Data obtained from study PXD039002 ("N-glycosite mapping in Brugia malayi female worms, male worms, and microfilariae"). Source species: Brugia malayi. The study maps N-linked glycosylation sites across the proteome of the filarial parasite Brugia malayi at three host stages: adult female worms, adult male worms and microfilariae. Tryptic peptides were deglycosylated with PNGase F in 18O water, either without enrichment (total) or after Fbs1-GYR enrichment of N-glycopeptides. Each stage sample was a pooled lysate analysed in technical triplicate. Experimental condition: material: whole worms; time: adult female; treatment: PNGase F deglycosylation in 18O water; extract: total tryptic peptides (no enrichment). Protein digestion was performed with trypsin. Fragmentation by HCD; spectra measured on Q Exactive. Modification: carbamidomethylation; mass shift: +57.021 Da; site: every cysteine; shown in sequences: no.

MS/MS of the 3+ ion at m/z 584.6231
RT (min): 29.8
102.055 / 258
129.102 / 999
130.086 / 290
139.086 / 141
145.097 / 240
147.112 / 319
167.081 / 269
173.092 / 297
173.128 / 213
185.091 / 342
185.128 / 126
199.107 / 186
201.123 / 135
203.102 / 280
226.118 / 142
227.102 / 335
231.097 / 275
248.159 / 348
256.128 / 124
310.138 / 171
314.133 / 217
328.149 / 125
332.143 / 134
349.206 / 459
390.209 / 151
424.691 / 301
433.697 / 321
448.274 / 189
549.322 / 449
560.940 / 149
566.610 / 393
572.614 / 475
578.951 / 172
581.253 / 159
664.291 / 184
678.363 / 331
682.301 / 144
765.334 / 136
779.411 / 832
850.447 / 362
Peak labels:
ion	m/z
y1 +K	147.112
y2 +T	248.159
y3 +T	349.206
y4 +V	448.274
y5 +T	549.322
y6 +E	678.363
y7 +T	779.411
y7 2+	390.209
y8 +A	850.447
y1-H2O	129.102
y1-NH3	130.086
b4-NH3 2+	227.102
b5-H2O	581.253
b6-H2O	682.301
a1	102.055
internal TA-CO	145.097
internal TA	173.092
internal TV-CO	173.128
internal TT-H2O	185.091
internal TV	201.123
internal TT	203.102
internal ET	231.097
internal PET-H2O	310.138
internal ETT-H2O	314.133
internal PET	328.149
internal ETT	332.143
Ranked matches:
1) EDKPETTTATETVTTK [0.99]
Formula: C72H122N18O32; Calculated monoisotopic mass: 1750.8473 Da; Precursor error: +0.1 ppm; Explained intensity: 72%; Cleavages seen: 8 of 15; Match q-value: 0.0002; Protein: Secreted protein (Bm1_13345, A8P0A7); Protein's organism: Brugia malayi; Observed mass: 1750.847 Da; Order taken from the database: E1-T8